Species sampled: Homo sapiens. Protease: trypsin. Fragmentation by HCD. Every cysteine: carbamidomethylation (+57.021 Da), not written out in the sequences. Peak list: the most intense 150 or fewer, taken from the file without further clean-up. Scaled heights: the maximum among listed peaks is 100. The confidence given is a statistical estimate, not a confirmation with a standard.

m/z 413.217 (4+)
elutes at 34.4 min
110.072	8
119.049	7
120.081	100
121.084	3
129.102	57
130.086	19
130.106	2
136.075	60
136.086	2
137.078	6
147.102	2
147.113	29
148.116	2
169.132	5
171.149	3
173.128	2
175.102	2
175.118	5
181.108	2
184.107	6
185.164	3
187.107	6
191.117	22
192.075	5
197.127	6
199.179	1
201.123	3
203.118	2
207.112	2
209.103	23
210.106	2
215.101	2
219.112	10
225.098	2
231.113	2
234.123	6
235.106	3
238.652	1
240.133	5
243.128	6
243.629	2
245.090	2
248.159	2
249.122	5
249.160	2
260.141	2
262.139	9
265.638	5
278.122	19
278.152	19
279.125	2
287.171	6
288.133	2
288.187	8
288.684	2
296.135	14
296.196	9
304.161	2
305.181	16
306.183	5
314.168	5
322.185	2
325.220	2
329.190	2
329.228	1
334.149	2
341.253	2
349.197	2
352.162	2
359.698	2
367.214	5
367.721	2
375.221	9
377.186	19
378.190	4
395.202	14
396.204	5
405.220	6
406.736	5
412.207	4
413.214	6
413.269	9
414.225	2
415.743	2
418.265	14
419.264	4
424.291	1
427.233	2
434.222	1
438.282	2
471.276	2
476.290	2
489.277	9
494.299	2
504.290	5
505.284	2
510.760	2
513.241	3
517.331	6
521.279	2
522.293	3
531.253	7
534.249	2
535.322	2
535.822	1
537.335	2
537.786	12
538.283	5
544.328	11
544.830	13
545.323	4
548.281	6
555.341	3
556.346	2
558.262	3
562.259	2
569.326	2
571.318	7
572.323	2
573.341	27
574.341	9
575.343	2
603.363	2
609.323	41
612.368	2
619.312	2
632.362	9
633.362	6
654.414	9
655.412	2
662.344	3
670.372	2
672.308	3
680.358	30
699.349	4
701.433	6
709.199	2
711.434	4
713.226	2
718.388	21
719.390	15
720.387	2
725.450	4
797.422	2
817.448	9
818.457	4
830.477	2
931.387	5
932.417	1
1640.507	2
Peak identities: y1 = 147.113, y2 = 278.152, y4 = 476.290, y5 = 573.341, y5^2+ = 287.171, y6 = 701.433, y7 = 830.477, y7^2+ = 415.743, y8^2+ = 489.277, b2 = 209.103, b3 = 296.135, b4 = 395.202, b5 = 558.262, b6 = 672.308, y1-H2O = 129.102, y1-NH3 = 130.086, y2-H2O = 260.141, y7-H2O^2+ = 406.736, y9-NH3^2+ = 537.786, y10-NH3^2+ = 619.312, b3-H2O = 278.122, b8-NH3 = 931.387, a2 = 181.108, internal PV-CO = 169.132, internal SV = 187.107, internal PV = 197.127, internal HS = 225.098, internal PVV = 296.196, internal KPV = 325.220, internal KPVV = 424.291, internal PVVM = 427.233, Imm-H = 110.072, Imm-F = 120.081, Imm-Y = 136.075, Imm-F iso1 = 121.084, y1-H2O iso1 = 130.106, Imm-Y iso1 = 137.078, y1 iso1 = 148.116, b2 iso1 = 210.106, b3-H2O iso1 = 279.125, b4 iso1 = 396.204, y9-NH3^2+ iso1 = 538.283, y5 iso1 = 574.341, y5 iso2 = 575.343
Best candidate: AHSVYNFEKPVVMK selected as M+1, 90%
Modifications: none | Calculated monoisotopic mass: 1647.8443 Da | Intensity explained: 49% | Bonds covered: 11 of 13 | Order not fixed by the main ion series: A1-H2